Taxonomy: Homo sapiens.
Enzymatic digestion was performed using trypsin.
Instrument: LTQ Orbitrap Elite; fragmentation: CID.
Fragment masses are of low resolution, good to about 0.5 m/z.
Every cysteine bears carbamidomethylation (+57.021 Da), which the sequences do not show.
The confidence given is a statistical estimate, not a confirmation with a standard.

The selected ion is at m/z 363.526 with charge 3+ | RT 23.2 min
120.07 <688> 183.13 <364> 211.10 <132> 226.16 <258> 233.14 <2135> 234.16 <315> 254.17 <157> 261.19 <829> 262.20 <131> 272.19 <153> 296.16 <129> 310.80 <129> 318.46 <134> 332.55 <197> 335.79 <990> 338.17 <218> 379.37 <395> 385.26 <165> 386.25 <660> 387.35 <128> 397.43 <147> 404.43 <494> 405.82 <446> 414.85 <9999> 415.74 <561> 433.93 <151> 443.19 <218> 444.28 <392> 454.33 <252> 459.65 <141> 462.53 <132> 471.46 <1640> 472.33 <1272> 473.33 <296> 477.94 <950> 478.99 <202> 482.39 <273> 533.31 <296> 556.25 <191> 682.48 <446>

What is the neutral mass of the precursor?
1087.556 Da, calculated as (m/z − 1.00728) × 3.

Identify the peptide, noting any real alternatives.
FLASHFPNR (0.99)

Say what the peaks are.
233.14	a2
261.19	b2
335.79	y5++
379.37	y6++
386.25	y3
387.35	y3 isotope
405.82	y7-H2O++
414.85	y7++
471.46	y8++
533.31	y4